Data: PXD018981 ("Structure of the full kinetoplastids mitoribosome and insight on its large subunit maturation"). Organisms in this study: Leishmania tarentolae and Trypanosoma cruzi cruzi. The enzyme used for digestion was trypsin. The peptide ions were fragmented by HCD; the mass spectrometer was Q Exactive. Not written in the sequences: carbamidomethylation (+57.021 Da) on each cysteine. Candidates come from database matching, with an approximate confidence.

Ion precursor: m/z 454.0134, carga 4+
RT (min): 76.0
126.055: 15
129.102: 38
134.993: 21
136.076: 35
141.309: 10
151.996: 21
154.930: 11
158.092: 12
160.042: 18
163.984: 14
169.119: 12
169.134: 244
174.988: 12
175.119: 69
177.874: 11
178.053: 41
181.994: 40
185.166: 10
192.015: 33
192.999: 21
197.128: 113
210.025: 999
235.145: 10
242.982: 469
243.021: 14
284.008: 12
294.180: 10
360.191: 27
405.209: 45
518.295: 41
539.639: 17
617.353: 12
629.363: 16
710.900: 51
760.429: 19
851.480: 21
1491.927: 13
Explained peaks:
ion	m/z
imm. Y	136.08
y1-NH3	158.09
a2	169.13
y1	175.12
b2	197.13
b3	294.18
internal PVY	360.19
y3	405.21
y4	518.30
y13+++	539.64
y10++	629.36
y11++	710.90
y12++	760.43
y7	851.48
Call: VPPVYIHRPHVLTER [99%]
Modifications: none; Calculated monoisotopic mass: 1812.0159 Da; Intensity explained: 28%; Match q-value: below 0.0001; Neutral mass: 1812.024 Da; Order not fixed by the main ion series: V1-P2, I6-R8, P9-V11, T13-E14